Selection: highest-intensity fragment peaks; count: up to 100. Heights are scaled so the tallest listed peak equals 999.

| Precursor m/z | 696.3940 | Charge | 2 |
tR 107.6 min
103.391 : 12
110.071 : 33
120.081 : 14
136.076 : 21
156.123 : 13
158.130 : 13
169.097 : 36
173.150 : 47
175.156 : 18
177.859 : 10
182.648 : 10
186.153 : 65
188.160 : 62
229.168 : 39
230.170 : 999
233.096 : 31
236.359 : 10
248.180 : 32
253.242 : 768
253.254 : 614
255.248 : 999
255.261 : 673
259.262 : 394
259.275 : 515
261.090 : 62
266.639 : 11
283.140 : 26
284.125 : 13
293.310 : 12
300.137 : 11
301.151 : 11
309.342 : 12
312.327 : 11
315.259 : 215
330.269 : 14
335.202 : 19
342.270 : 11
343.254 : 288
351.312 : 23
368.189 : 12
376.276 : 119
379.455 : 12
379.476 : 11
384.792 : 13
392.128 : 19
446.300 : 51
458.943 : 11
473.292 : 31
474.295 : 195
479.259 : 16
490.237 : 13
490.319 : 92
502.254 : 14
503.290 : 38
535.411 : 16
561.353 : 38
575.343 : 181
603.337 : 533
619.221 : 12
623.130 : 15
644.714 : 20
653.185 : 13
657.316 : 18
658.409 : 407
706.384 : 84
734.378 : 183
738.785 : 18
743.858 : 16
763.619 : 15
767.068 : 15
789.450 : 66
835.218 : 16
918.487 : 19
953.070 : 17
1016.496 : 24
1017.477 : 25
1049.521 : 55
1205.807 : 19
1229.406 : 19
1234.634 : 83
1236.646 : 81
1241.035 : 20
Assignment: [TMT6plex]-LMEMPANK[TMT6plex]
Estimated confidence: secure, 99%
Other contenders: nothing close
Elemental formula: C55[13C]8H108N12[15N]2O16S2
Calculated monoisotopic mass: 1390.7718 Da
Backbone bonds with an ion: 7 of 7
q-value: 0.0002
Precursor neutral mass: 1390.773 Da
Stretches of unproven order: none
Assigned peaks: 230.170 whole tag, 283.140 internal PAN, 300.137 internal MPA, 315.259 a1, 343.254 b1, 376.276 y1, 392.128 internal MEM, 446.300 a2, 473.292 y2-NH3, 474.295 b2, 490.319 y2, 561.353 y3, 575.343 a3, 603.337 b3, 658.409 y4, 706.384 a4, 734.378 b4, 789.450 y5, 918.487 y6

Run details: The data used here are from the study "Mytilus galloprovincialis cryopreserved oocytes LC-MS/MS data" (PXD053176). Species of origin: Mytilus galloprovincialis. Experimental condition: material: oocytes; multiplexed conditions: seawater control, DMSO 1.5 M, ethylene glycol 1.5 M, each cryoprotectant with flash freezing or monitored slow freezing; fraction: 6. Proteins were proteolysed with trypsin. Instrument used: LTQ Orbitrap Elite.